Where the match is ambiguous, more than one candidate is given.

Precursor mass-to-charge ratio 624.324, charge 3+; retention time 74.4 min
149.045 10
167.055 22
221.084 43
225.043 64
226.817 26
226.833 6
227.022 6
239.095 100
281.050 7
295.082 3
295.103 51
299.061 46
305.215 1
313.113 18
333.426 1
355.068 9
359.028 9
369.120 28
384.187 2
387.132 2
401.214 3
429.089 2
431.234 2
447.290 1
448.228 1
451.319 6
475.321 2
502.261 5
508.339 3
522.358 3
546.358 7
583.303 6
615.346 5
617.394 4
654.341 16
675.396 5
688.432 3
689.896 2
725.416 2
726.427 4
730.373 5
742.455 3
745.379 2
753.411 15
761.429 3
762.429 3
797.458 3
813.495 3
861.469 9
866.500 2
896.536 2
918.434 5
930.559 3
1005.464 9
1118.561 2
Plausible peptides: {"[+304.2071]-YDAVISGMDITPER": "strong"}
Mods: a TMTpro tag on the N-terminus
Formula: C75[13C]7H132N18[15N]2O27S
Calculated mass: 1869.9467 Da
Bonds covered: 9 of 13
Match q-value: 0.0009
Residues whose order the peaks leave open: Y1-D2, G7-M8, P12-R14
Assigned peaks: {"b_3": 654.34, "b_4": 753.41, "y_9": 1005.46, "b_2": 583.30, "y_8": 918.43, "y_4": 502.26, "y_5": 615.35, "y_6": 730.37, "y_3": 401.21, "a_4": 725.42, "y_3-17": 384.19, "y_10": 1118.56, "b_5": 866.50, "intact tag": 305.22}

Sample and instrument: Enzymatic digestion was performed using trypsin. Instrument: Orbitrap Fusion Lumos.